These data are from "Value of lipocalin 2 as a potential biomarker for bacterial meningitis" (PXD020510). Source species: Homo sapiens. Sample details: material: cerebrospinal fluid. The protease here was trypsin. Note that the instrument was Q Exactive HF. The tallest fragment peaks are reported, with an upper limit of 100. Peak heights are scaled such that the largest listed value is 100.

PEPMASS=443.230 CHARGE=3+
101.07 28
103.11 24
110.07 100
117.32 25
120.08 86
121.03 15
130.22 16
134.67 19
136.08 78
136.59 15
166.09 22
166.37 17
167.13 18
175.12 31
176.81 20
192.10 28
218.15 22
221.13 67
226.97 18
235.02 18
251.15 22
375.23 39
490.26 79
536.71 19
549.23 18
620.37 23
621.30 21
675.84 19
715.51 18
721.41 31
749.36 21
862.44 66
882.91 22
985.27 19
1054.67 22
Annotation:
m/z 175.12: y1 +R
m/z 375.23: y3 +SL
m/z 490.26: y4 +N[+0.9840]
m/z 621.30: y5 +M
m/z 749.36: y6 +Q
m/z 862.44: y7 +L
m/z 101.07: Q immonium
m/z 110.07: H immonium
Potential peptides:
#1 NTLHLQMN[+0.9840]SLR: 99%
Mods: deamidation on N8; Bonds covered: 6 of 10; From protein: Probable non-functional immunoglobulin heavy variable 3-38-3 (IGHV3-38-3, P0DTE1); Residues: 94-104; Organism: Homo sapiens; Precursor neutral mass: 1326.668 Da; Order taken from the database: N1-H4, S9-L10